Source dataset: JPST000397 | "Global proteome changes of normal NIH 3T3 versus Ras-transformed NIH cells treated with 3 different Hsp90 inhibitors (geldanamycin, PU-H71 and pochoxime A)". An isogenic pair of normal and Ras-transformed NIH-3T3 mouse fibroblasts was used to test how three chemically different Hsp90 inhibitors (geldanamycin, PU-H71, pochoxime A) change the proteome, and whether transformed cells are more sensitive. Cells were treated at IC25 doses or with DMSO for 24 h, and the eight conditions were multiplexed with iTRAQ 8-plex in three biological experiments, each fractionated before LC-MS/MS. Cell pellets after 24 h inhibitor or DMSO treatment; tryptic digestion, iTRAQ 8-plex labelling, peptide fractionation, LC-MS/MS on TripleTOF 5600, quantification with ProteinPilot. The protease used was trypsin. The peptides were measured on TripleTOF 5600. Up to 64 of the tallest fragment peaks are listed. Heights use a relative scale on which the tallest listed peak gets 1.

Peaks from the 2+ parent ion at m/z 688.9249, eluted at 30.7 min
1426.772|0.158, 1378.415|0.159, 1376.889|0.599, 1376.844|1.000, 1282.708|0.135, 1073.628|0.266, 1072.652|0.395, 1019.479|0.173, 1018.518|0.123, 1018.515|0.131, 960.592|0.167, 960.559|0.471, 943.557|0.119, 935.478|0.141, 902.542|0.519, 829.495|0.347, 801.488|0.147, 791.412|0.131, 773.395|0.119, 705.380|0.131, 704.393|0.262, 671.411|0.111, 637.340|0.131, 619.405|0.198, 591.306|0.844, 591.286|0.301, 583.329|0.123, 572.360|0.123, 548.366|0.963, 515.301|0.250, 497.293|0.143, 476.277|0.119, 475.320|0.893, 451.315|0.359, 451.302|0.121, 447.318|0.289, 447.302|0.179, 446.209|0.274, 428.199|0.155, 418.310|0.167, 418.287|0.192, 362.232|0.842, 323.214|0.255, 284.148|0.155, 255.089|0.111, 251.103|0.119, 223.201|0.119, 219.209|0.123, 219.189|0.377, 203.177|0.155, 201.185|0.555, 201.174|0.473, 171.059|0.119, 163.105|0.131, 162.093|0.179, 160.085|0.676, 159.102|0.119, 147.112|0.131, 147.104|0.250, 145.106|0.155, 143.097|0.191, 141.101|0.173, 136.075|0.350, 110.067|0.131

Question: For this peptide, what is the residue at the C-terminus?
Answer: It is lysine (K).

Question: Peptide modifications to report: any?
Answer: Yes, modified as follows: an iTRAQ 8-plex tag on the N-terminus and an iTRAQ 8-plex tag on K7.

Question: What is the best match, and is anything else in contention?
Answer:
  [+304.2054]-GLPWAPK[+304.2054] (almost certain, 99%)

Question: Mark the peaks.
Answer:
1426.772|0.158 [unknown], 1378.415|0.159 [unknown], 1376.889|0.599 [unknown], 1376.844|1.000 [p], 1282.708|0.135 [unknown], 1073.628|0.266 [unknown], 1072.652|0.395 [unknown], 1019.479|0.173 [unknown], 1018.518|0.123 [unknown], 1018.515|0.131 [unknown], 960.592|0.167 [unknown], 960.559|0.471 [unknown], 943.557|0.119 [unknown], 935.478|0.141 [unknown], 902.542|0.519 [y5], 829.495|0.347 [b5], 801.488|0.147 [a5], 791.412|0.131 [unknown], 773.395|0.119 [unknown], 705.380|0.131 [unknown], 704.393|0.262 [unknown], 671.411|0.111 [unknown], 637.340|0.131 [unknown], 619.405|0.198 [y3], 591.306|0.844 [unknown], 591.286|0.301 [unknown], 583.329|0.123 [unknown], 572.360|0.123 [b3], 548.366|0.963 [y2], 515.301|0.250 [unknown], 497.293|0.143 [unknown], 476.277|0.119 [unknown], 475.320|0.893 [b2], 451.315|0.359 [y1], 451.302|0.121 [unknown], 447.318|0.289 [a2], 447.302|0.179 [unknown], 446.209|0.274 [unknown], 428.199|0.155 [unknown], 418.310|0.167 [unknown], 418.287|0.192 [unknown], 362.232|0.842 [b1], 323.214|0.255 [unknown], 284.148|0.155 [unknown], 255.089|0.111 [unknown], 251.103|0.119 [unknown], 223.201|0.119 [unknown], 219.209|0.123 [unknown], 219.189|0.377 [unknown], 203.177|0.155 [unknown], 201.185|0.555 [unknown], 201.174|0.473 [unknown], 171.059|0.119 [unknown], 163.105|0.131 [unknown], 162.093|0.179 [unknown], 160.085|0.676 [unknown], 159.102|0.119 [unknown], 147.112|0.131 [unknown], 147.104|0.250 [unknown], 145.106|0.155 [unknown], 143.097|0.191 [unknown], 141.101|0.173 [unknown], 136.075|0.350 [unknown], 110.067|0.131 [unknown]

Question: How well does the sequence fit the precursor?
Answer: Calculated m/z 688.9291 implies an error of -6.2 ppm.

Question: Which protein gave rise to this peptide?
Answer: Striatin-interacting protein 1 (Strip1, Q8C079), residues 421 to 427 (other genes whose proteins hold it: 1).

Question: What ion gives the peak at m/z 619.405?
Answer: Peak m/z 619.405 -> y3: the last 3 residues (APK), charge 1+.